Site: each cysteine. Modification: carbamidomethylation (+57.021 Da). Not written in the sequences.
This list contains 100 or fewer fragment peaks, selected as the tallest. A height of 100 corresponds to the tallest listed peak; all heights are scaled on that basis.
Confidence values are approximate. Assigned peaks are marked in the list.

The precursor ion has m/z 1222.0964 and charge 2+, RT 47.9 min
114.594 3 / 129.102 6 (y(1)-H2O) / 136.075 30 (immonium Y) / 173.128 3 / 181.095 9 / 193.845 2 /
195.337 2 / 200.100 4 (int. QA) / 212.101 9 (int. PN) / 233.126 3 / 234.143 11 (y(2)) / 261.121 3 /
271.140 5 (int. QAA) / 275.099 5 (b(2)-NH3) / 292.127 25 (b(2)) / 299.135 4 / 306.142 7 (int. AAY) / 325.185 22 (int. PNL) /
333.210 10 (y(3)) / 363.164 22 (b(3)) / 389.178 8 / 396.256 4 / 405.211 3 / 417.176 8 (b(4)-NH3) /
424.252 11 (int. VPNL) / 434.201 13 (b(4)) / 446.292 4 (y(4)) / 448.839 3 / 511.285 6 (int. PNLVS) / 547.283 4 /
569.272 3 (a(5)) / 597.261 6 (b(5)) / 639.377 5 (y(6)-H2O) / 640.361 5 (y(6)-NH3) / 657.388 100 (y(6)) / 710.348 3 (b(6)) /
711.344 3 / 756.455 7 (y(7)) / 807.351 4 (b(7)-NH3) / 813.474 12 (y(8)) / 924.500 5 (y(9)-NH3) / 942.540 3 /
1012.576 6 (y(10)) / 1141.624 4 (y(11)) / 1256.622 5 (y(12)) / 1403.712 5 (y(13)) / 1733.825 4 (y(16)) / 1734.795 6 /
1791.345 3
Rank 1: YQAAYLNSEFDEAQGVPNLVSK
Confidence in the match: high
Modifications: none | Precursor mass error: +3.2 ppm | Bond coverage: 15 of 21 | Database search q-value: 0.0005 | Precursor neutral mass: 2442.178 Da

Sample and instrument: The proteins had been digested by trypsin. For these measurements the instrument was Q Exactive HF-X.